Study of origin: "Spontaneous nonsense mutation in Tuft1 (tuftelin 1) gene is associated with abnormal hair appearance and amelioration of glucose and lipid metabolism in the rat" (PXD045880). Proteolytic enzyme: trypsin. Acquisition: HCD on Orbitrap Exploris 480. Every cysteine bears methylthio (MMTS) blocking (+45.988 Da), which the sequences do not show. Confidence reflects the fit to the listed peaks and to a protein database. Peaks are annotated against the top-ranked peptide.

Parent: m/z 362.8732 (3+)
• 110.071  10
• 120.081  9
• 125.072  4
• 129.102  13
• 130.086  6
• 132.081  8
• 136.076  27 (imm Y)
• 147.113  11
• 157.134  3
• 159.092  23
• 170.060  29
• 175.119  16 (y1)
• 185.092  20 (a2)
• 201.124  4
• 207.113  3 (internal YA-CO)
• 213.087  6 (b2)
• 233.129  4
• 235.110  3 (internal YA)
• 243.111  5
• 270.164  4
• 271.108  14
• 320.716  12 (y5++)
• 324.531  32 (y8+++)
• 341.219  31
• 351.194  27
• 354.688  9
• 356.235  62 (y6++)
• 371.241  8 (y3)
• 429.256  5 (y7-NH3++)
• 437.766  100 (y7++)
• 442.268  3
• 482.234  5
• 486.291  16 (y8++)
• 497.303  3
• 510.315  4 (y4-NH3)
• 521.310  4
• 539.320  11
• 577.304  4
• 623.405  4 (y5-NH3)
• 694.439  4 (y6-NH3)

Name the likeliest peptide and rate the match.
DPYALRPVR
Confidence: 99%